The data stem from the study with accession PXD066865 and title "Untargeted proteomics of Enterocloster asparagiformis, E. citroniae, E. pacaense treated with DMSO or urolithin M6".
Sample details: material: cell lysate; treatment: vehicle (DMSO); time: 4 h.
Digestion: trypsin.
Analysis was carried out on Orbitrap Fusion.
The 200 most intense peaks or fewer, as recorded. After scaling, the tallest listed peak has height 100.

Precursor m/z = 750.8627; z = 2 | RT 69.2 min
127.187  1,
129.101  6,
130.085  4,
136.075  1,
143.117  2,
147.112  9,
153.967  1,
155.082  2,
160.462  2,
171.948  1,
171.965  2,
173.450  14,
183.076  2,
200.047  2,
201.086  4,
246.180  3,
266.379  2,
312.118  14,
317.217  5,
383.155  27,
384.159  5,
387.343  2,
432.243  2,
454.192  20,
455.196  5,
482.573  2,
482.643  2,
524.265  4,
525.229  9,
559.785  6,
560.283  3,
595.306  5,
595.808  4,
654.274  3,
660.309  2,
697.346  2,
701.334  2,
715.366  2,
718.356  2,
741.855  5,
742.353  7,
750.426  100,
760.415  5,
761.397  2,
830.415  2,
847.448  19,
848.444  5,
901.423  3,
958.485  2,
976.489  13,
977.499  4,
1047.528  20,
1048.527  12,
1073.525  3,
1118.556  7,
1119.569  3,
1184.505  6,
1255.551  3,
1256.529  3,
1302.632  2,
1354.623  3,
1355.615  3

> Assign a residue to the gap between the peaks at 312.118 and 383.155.
For a gap of 71.037, the match is alanine (A), with residue mass 71.037.

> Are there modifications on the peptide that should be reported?
Yes, it bears cyclisation to pyroglutamate on the N-terminus.

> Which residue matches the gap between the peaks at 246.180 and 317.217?
It works out to 71.037, which fits alanine (A) (residue mass 71.037).

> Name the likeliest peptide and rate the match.
* [Gln->pyro-Glu]-QAEAAAESAEKDAVK (confidence 99%)

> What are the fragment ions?
129.101 → y1-H2O
130.085 → y1-NH3
147.112 → y1
155.082 → a2
183.076 → b2
201.086 → int. AE
246.180 → y2
312.118 → b3
317.217 → y3
383.155 → b4
384.159 → b4 iso1
432.243 → y4
454.192 → b5
455.196 → b5 iso1
524.265 → y10^2
525.229 → b6
559.785 → y11^2
560.283 → y11^2 iso1
595.306 → y12^2
595.808 → y12^2 iso1
654.274 → b7
741.855 → precursor-H2O^2
742.353 → precursor-NH3^2
760.415 → y7
830.415 → y8-NH3
847.448 → y8
848.444 → y8 iso1
958.485 → y9-H2O
976.489 → y9
977.499 → y9 iso1
1047.528 → y10
1048.527 → y10 iso1
1118.556 → y11
1119.569 → y11 iso1
1184.505 → b12
1255.551 → b13
1354.623 → b14
1355.615 → b14 iso1

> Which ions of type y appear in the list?
y1, y2, y3, y4, y7, y8, y9, y10, y11 and y12.

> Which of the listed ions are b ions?
b2, b3, b4, b5, b6, b7, b12, b13 and b14.

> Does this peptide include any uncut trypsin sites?
Missed cleavages: 1; C-terminal to K11.

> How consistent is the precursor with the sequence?
The m/z calculates to 750.8625, so the error is +0.3 ppm.